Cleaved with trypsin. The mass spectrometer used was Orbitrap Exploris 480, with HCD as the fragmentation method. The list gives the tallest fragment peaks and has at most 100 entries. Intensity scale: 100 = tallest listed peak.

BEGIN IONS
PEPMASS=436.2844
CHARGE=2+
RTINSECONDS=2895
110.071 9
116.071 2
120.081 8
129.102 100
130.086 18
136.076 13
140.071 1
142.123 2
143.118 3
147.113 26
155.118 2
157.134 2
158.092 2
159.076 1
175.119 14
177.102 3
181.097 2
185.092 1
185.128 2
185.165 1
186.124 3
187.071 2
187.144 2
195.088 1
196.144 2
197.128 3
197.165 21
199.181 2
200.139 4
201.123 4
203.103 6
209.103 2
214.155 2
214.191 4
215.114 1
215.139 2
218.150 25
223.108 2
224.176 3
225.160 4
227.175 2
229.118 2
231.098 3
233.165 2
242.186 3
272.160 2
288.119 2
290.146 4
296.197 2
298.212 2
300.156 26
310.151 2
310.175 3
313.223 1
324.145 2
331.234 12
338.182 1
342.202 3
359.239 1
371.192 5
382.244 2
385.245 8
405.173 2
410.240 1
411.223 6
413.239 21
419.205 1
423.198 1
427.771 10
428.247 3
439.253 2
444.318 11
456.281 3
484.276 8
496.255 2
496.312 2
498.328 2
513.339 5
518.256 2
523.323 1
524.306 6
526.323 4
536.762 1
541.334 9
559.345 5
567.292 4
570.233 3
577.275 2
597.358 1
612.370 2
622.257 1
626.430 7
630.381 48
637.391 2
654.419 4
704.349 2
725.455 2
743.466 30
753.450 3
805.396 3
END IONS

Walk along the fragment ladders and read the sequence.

The precursor ion (m/z 436.2844, charge 2+) has a neutral mass of 870.554 Da.

y ladder (C-terminus first), start = water + proton (19.018):
y1 147.113: +128.095 = K
y2 218.150: +71.037 = A
y3 331.234: +113.084 = L/I
y4 444.318: +113.084 = L/I
y5 559.345: +115.027 = D
y6 630.381: +71.036 = A
y7 743.466: +113.085 = L/I
From the final y ion to the whole peptide (MH+): 128.10 = K

b ladder from the N-terminus, baseline proton = 1.007:
b2 242.186: +241.179 = possibly K + L/I
b3 313.223: +71.037 = A
b4 428.247: +115.024 = D
b5 541.334: +113.087 = L/I
b6 654.419: +113.085 = L/I
b7 725.455: +71.036 = A
MH+ - H2O - last b ion: 128.10 = K

Calculated mass 870.554 Da; matched peptide KIADILAK. The steps do not tell L from I, so the letters chosen there are not shown by the ladders.

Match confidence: 0.99
Identified fragments: 129.102 [y1-18] | 130.086 [y1-17] | 147.113 [y1] | 200.139 [y2-18] | 201.123 [y2-17] | 214.191 [a2] | 218.150 [y2] | 224.176 [b2-18] | 225.160 [b2-17] | 242.186 [b2] | 296.197 [b3-17] | 298.212 [internal-ILA] | 300.156 [internal-IAD] | 313.223 [b3] | 331.234 [y3] | 342.202 [internal-DIL] | 410.240 [b4-18] | 411.223 [b4-17] | 413.239 [internal-IADI] | 427.771 [prec-17^2] | 428.247 [b4] | 444.318 [y4] | 513.339 [a5] | 523.323 [b5-18] | 524.306 [b5-17] | 541.334 [b5] | 559.345 [y5] | 612.370 [y6-18] | 630.381 [y6] | 637.391 [b6-17] | 654.419 [b6] | 725.455 [b7] | 743.466 [y7]